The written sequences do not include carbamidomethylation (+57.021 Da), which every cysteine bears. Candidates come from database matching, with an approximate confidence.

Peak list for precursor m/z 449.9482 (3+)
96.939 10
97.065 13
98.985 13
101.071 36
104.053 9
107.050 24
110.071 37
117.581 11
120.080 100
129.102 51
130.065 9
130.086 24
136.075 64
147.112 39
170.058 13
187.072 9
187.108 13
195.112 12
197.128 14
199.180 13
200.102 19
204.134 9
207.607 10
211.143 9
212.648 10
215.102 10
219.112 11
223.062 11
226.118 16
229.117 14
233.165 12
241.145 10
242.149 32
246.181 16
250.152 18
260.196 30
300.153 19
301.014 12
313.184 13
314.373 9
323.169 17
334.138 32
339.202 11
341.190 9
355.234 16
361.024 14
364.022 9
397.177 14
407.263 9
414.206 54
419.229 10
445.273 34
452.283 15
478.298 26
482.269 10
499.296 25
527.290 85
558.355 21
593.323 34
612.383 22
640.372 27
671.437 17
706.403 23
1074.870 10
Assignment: LQIPPQLIAQVK
Confidence: high, 99%
Modified residues: none | Elemental formula: C63H110N16O16 | Mass error: -4.3 ppm | Bond coverage: 8 of 11 | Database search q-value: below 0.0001 | Organism: Nitrospira moscoviensis | Precursor neutral mass: 1346.823 Da | Residues the ladder does not order: L1-Q2, P5-Q6, A9-Q10
Fragment annotation: 101.071 immonium Q; 129.102 y1-H2O; 130.086 y1-NH3; 147.112 y1; 242.149 b2; 246.181 y2; 355.234 b3; 445.273 y4; 452.283 b4; 558.355 y5; 671.437 y6
Likely also present: QRELILDAFLK, 3+, precursor 449.26. Ions: 260.196 y2; 407.263 y3; 414.206 b3; 478.298 y4; 527.290 b4; 593.323 y5; 640.372 b5; 706.403 y6

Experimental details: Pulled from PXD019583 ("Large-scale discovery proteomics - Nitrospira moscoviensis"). The sample analysed here came from Nitrospira moscoviensis. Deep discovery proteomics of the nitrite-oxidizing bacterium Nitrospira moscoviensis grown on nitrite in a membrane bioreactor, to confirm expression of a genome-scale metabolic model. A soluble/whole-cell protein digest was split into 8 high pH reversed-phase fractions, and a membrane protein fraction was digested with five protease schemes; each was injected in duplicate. The enzyme used for digestion was trypsin. Spectra from Q Exactive.